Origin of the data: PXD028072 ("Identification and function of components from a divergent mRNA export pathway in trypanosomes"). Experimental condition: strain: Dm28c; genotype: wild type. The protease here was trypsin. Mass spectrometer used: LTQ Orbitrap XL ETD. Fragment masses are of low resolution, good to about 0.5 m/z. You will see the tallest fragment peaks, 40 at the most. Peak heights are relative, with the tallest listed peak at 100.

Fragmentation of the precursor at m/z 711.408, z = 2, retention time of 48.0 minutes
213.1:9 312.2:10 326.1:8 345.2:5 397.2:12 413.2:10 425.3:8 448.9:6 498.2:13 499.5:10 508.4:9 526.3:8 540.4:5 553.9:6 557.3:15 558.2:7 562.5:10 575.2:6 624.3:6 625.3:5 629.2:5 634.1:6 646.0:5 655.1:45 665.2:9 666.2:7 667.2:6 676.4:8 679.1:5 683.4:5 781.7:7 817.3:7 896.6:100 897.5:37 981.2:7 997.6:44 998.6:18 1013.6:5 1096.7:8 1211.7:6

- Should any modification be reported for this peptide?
  Negative.

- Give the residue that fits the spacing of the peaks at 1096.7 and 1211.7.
  Peak-to-peak difference 115.0; matches aspartate (D), residue mass 115.0.

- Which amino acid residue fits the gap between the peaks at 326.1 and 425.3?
  Gap 99.2: valine (V), residue mass 99.1.

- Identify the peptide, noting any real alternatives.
  LPDVTPNQVIVAR - 0.99

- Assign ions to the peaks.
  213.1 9 ?
312.2 10 ?
326.1 8 b3
345.2 5 y3
397.2 12 a4
413.2 10 ?
425.3 8 b4
448.9 6 y8 2+
498.2 13 a5
499.5 10 y9 2+
508.4 9 b5-H2O
526.3 8 b5
540.4 5 ?
553.9 6 ?
557.3 15 y5
558.2 7 y5 isotope
562.5 10 ?
575.2 6 ?
624.3 6 ?
625.3 5 ?
629.2 5 ?
634.1 6 ?
646.0 5 y12-H2O 2+
655.1 45 y12 2+
665.2 9 ?
666.2 7 ?
667.2 6 ?
676.4 8 ?
679.1 5 ?
683.4 5 ?
781.7 7 ?
817.3 7 ?
896.6 100 y8
897.5 37 y8 isotope
981.2 7 ?
997.6 44 y9
998.6 18 y9 isotope
1013.6 5 ?
1096.7 8 y10
1211.7 6 y11

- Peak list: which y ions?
  y3, y5, y8, y9, y10, y11 and y12.

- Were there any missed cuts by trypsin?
  Missed sites: 0.